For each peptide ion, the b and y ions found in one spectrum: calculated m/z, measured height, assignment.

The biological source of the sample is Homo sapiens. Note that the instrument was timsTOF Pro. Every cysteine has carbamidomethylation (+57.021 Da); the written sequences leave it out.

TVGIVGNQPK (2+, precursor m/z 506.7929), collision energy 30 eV
244.166|21 y2
258.145|27 b3
372.224|44 y3
486.267|22 y4
543.289|50 y5
642.357|76 y6
755.441|27 y7
812.462|100 y8
911.531|9 y9

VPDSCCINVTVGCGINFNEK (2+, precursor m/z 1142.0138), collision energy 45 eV
390.198|100 y3
537.267|88 y4
559.218|97 b5
651.310|10 y5
821.415|48 y7
832.333|49 b7
1038.467|57 y9
1045.444|52 b9
1238.583|59 y11
1337.652|52 y12

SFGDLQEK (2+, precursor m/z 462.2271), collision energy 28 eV
276.155|39 y2
404.214|45 y3
517.298|22 y4
632.325|18 y5
689.346|100 y6
777.341|21 b7

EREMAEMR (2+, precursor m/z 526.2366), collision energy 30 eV
286.151|16 b2
306.159|48 y2
415.194|30 b3
435.202|40 y3
506.239|60 y4
546.234|23 b4
617.271|30 b5
637.280|74 y5
746.314|53 b6
766.322|100 y6
877.354|30 b7
922.423|32 y7

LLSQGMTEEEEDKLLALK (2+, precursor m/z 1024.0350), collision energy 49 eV
260.197|98 y2
444.318|77 y4
499.287|47 b5
557.402|100 y5
731.376|53 b7
860.418|47 b8
929.567|43 y8
1316.694|64 y11

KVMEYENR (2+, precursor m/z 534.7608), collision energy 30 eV
289.162|58 y2
418.204|35 y3
581.268|72 y4
651.317|42 b5
710.310|68 y5
841.351|100 y6
940.419|23 y7

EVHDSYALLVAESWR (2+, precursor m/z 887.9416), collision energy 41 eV
361.198|56 y2
366.177|54 b3
448.230|57 y3
481.204|56 b4
568.236|88 b5
577.273|69 y4
648.310|50 y5
731.299|50 b6
747.378|55 y6
802.337|35 b7
860.462|52 y7
915.421|83 b8
973.547|80 y8
1028.505|44 b9
1044.584|42 y9
1127.573|38 b10
1207.647|100 y10
1294.679|60 y11

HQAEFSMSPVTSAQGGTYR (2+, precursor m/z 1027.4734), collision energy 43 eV
266.125|51 b2
337.162|100 b3
613.273|52 b5
681.331|57 y6
700.305|100 b6
752.369|61 y7
831.345|55 b7
839.401|30 y8
918.377|60 b8
1223.601|78 y12
1302.578|45 b12
1441.674|62 y14

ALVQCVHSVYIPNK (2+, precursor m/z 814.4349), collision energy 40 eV
261.156|75 y2
358.208|100 y3
412.255|91 b4
671.354|36 b6
808.413|36 b7
820.456|56 y7
895.445|31 b8
957.515|36 y8
994.514|48 b9
1056.584|87 y9
1157.577|70 b10
1216.614|24 y10
1270.661|33 b11
1344.673|15 y11

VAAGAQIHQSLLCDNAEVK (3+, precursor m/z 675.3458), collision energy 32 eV
446.261|85 y4
560.304|71 y5
675.331|100 y6
675.353|67 b13²⁺
707.343|83 y12²⁺
732.867|83 b14²⁺
835.361|69 y7
891.944|87 y16²⁺
927.462|52 y17²⁺
948.445|78 y8
962.981|56 y18²⁺
963.501|94 b10
1061.530|74 y9
1148.562|53 y10
1276.620|56 y11

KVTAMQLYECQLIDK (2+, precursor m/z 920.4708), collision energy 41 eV
375.224|100 y3
488.308|54 y4
531.296|96 b5
659.354|51 b6
772.439|62 b7
776.397|34 y6
1064.545|42 b9
1181.587|92 y9
1224.575|53 b10
1465.718|32 b12